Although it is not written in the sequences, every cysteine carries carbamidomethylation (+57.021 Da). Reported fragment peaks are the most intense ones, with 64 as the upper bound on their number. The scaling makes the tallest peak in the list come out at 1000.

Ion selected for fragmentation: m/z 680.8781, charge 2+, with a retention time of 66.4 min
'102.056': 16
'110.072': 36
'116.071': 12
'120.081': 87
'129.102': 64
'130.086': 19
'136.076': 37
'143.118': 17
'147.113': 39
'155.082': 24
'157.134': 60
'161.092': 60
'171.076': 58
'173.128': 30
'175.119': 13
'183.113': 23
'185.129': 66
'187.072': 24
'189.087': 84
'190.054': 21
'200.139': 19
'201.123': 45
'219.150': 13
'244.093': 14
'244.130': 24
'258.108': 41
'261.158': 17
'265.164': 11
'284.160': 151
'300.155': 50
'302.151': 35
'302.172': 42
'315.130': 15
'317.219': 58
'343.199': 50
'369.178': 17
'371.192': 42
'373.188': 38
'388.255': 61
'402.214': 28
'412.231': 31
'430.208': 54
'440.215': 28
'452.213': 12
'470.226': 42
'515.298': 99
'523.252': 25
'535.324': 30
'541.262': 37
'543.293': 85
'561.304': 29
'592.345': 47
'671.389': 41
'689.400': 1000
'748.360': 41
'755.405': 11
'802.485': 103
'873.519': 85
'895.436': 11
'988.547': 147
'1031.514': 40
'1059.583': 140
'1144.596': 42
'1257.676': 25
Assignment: TSLADAIPGFAGLK
Probability correct: 99%
Close rivals: none close
Modified residues: none | Chemical formula: C62H101N15O19 | Precursor error: +1.3 ppm | Bonds covered: 11 of 13 | Order not fixed by the main ion series: T1-S2, G12-L13
Assignments: y7 at 689.400 | b3-H2O at 284.160 | y10 at 988.547 | y11 at 1059.583 | y8 at 802.485 | immonium F at 120.081 | y9 at 873.519 | internal PGFAGL at 543.293 | b2 at 189.087 | y1-H2O at 129.102 | y4 at 388.255 | a2 at 161.092 | y3 at 317.219 | b2-H2O at 171.076 | internal PGFAG at 430.208 | internal LAD at 300.155 | y6 at 592.345 | internal SL at 201.123 | b3 at 302.172 | b5-H2O at 470.226 | internal LADA at 371.192 | internal ADA at 258.108 | y1 at 147.113 | internal PGFA at 373.188 | b6-H2O at 541.262 | internal PGF at 302.151 | internal SL-CO at 173.128 | y5 at 535.324 | internal AD at 187.072 | internal PG at 155.082 | internal SL-H2O at 183.113 | y1-NH3 at 130.086
Likely also present: LAENISGVILFEETLHQK, 3+, precursor 681.04. Ions: b2 at 185.129 | y3 at 412.231 | y6 at 755.405 | y8 at 1031.514 | y9 at 1144.596

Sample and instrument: The sample is from Schistosoma mansoni. Experimental condition: material: esophageal fragment; time: adult, 45 days after mouse infection. Protein digestion was performed with trypsin.